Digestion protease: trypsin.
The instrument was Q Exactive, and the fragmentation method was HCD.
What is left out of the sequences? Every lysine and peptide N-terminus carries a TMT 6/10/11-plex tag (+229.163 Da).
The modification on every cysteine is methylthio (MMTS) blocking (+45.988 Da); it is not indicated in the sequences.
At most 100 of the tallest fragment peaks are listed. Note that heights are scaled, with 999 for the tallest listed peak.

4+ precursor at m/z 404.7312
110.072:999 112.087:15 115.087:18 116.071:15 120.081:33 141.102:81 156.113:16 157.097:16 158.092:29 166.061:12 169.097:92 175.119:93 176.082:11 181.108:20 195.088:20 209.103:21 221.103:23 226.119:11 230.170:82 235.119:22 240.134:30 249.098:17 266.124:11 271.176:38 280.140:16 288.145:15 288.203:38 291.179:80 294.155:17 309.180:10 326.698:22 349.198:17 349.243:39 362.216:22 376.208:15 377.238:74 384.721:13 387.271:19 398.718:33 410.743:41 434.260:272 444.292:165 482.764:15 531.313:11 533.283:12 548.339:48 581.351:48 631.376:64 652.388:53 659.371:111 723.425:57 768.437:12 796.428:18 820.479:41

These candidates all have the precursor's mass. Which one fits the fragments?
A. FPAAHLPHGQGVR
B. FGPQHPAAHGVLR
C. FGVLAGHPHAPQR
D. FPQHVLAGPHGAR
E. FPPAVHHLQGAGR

Final answer: B, FGPQHPAAHGVLR.

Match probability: 0.99
Assignments: immonium H at 110.07; immonium R-NH3 at 112.09; immonium F at 120.08; internal PA-CO at 141.10; internal GV at 157.10; y1-NH3 at 158.09; internal PA at 169.10; y1 at 175.12; internal AH-CO at 181.11; internal HG at 195.09; internal AH at 209.10; internal PQ at 226.12; cleaved tag at 230.17; internal HP at 235.12; internal PAA at 240.13; internal QH at 266.12; y2-NH3 at 271.18; internal AAH at 280.14; y2 at 288.20; y5++ at 291.18; internal HGV at 294.16; y6++ at 326.70; a1 at 349.24; y7++ at 362.22; b1 at 377.24; y3 at 387.27; b5++ at 398.72; y8++ at 410.74; b2 at 434.26; y4 at 444.29; b7++ at 482.76; b3 at 531.31; internal PAAHGV at 533.28; y5 at 581.35; a4 at 631.38; y6 at 652.39; b4 at 659.37; y7 at 723.43; a5 at 768.44; b5 at 796.43; y8 at 820.48